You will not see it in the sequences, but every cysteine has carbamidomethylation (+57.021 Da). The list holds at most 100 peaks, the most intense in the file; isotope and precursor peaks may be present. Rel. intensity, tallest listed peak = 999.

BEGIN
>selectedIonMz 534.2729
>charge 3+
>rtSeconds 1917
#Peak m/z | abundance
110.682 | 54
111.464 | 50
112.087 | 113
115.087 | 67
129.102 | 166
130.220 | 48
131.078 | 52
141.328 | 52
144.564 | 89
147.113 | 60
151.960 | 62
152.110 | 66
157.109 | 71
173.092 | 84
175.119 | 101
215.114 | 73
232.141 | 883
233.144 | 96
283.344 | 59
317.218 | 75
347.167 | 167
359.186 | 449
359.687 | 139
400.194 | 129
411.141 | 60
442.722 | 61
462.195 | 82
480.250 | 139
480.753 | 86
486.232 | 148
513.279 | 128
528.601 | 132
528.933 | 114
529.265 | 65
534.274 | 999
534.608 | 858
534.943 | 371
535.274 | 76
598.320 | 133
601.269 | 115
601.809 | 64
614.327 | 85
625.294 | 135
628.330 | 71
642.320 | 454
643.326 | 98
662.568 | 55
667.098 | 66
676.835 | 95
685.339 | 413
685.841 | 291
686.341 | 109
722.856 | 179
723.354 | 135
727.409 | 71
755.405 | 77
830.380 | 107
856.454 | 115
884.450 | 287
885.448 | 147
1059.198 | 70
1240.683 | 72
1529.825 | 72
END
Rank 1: RGGELELEVRDDGR - firm
PTMs: none; Molecular formula: C64H109N23O25; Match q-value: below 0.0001; Species: Dicentrarchus labrax; Observed mass: 1599.797 Da; Order not fixed by the main ion series: G2-E4, V9-R10
Matched peaks:
- 534.274: prec 3+
- 232.141: y(2)
- 534.608: prec 3+ 13C
- 642.320: b(6)
- 359.186: y(6) 2+
- 685.339: b(12) 2+
- 534.943: prec 3+ 13C2
- 685.841: b(12) 2+ 13C
- 884.450: b(8)
- 722.856: y(13) 2+
- 347.167: y(3)
- 486.232: internal-VRDD
- 885.448: b(8) 13C
- 359.687: y(6) 2+ 13C
- 480.250: y(8) 2+
- 723.354: y(13) 2+ 13C
- 625.294: b(6)-NH3
- 528.601: prec-NH3 3+
- 400.194: b(4)
- 513.279: b(5)
- 856.454: a(8)
- 601.269: y(5)-NH3
- 528.933: prec-NH3 3+ 13C
- 112.087: Imm-R-NH3
- 686.341: b(12) 2+ 13C2
- 175.119: y(1)
- 643.326: b(6) 13C
- 233.144: y(2) 13C
- 480.753: y(8) 2+ 13C
- 614.327: a(6)
- 462.195: y(4)
- 755.405: b(7)
- 535.274: prec 3+ 13C3
- 215.114: y(2)-NH3
- 157.109: y(1)-H2O
- 727.409: a(7)
- 529.265: prec-NH3 3+ 13C2

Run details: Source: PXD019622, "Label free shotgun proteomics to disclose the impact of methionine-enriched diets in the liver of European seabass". Taxonomy: Dicentrarchus labrax. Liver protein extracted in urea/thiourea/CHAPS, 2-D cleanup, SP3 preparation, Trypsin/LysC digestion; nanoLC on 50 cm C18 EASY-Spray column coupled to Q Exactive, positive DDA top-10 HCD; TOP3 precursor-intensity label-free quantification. Experimental condition: material: liver; time: 85 days of feeding. Peptides were produced with trypsin as the protease. Data were collected on Q Exactive.